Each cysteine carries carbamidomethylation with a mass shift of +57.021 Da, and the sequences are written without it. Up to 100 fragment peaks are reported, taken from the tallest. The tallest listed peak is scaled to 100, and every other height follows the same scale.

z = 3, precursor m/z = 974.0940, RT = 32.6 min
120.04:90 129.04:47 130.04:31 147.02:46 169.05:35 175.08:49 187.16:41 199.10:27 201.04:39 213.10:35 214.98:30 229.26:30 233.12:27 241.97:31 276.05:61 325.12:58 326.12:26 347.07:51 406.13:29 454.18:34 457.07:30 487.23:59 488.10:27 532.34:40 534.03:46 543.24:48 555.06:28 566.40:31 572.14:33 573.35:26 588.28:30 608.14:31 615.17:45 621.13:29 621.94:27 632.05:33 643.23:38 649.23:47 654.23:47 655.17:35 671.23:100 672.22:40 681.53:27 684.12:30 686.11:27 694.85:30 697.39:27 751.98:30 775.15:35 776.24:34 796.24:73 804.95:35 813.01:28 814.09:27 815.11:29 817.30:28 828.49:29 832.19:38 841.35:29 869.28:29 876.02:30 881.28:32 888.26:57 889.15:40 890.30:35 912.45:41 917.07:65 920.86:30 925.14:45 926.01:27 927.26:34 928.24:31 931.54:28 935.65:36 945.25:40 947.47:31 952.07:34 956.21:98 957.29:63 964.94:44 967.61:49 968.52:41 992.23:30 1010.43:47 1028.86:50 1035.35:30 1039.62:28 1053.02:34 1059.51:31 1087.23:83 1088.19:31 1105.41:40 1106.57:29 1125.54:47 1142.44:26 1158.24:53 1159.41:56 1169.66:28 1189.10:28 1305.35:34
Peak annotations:
- 120.04: imm(F)
- 175.08: y1
- 276.05: b2
- 347.07: b3
- 406.13: y4
- 534.03: y5
- 543.24: b5
- 649.23: y6
- 671.23: b6
- 672.22: b6 isotope
- 751.98: b15++
- 796.24: y7
- 912.45: b9
- 956.21: y8
- 957.29: y8 isotope
- 1087.23: y9
- 1088.19: y9 isotope
- 1125.54: y21++
- 1158.24: y10
- 1305.35: y11
Match: FQAPVQPGSMDSEAGIFAMCFDQSGSR - 99%
Formula: C124H186N34O42S3
Calculated mass: 2919.2626 Da
Bond coverage: 15 of 26

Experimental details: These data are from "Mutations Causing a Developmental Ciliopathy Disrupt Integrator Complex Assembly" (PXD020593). Species in the dataset: Drosophila melanogaster and Homo sapiens. Nuclear extracts, anti-FLAG agarose immunoprecipitation, S-Trap digestion with trypsin; nanoLC-MS/MS on C18 PepMap column, Orbitrap Fusion, positive mode top-speed DDA with ion-trap CID MS/MS, label free. Recorded for this sample: strain: S2. The protease used was trypsin. Tandem mass spectra were obtained on Orbitrap Fusion. Fragment m/z values are accurate only to about 0.5.